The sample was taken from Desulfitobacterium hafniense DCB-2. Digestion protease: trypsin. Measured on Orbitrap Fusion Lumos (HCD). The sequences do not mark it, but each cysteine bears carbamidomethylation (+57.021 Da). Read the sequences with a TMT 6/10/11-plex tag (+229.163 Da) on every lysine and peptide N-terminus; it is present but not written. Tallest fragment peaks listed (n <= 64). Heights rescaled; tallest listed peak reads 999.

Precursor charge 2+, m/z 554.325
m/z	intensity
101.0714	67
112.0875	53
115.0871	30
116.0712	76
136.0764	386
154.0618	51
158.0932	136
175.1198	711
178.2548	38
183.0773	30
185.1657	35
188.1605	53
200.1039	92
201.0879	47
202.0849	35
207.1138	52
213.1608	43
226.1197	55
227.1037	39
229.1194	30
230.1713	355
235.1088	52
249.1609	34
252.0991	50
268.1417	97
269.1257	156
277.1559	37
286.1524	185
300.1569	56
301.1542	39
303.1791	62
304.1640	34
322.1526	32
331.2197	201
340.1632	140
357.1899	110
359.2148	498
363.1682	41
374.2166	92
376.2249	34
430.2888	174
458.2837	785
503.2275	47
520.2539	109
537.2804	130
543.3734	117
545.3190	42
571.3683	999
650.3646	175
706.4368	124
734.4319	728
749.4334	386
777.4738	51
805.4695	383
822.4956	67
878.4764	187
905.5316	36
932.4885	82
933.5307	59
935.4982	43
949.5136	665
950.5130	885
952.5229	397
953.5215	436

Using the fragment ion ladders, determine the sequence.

Precursor (2+) at m/z 554.325: neutral mass 1106.635 Da.

y ions, from the C-terminus, starting at water plus a proton (19.018):
y1 175.1198: +156.1020 = R
y2 303.1791: +128.0593 = Q
y3 374.2166: +71.0375 = A
y4 537.2804: +163.0638 = Y
y5 650.3646: +113.0842 = L/I
y6 749.4334: +99.0688 = V
From the last y ion to the whole peptide (MH+): 358.21 = E with the terminal +229.16

The b series goes from the N-terminus, and its starting value is a proton (1.007):
b1 359.2148: +358.2075 = E with the terminal +229.16
b2 458.2837: +99.0689 = V
b3 571.3683: +113.0846 = L/I
b4 734.4319: +163.0636 = Y
b5 805.4695: +71.0376 = A
b6 933.5307: +128.0612 = Q
The gap from the last b ion to the whole peptide (MH+, less water) is 156.10, which corresponds to R

This spectrum was matched to EVIYAQR, which has a computed mass of 1106.629 Da. The masses do not tell L from I, so that choice is not read from the ladders.

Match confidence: very strong
Fragment annotation:
101.0714 → imm(Q)
112.0875 → imm(R-NH3)
136.0764 → imm(Y)
158.0932 → y1-NH3+
175.1198 → y1+
185.1657 → internal-VI-CO
200.1039 → internal-AQ
207.1138 → internal-YA-CO
213.1608 → internal-VI
230.1713 → cleaved tag
235.1088 → internal-YA
249.1609 → internal-IY-CO
277.1559 → internal-IY
286.1524 → y2-NH3+
303.1791 → y2+
331.2197 → a1+
357.1899 → y3-NH3+
359.2148 → b1+
363.1682 → internal-YAQ
374.2166 → y3+
376.2249 → internal-VIY
430.2888 → a2+
458.2837 → b2+
520.2539 → y4-NH3+
537.2804 → y4+
543.3734 → a3+
545.3190 → precursor-H2O++
571.3683 → b3+
650.3646 → y5+
706.4368 → a4+
734.4319 → b4+
749.4334 → y6+
777.4738 → a5+
805.4695 → b5+
905.5316 → a6+
933.5307 → b6+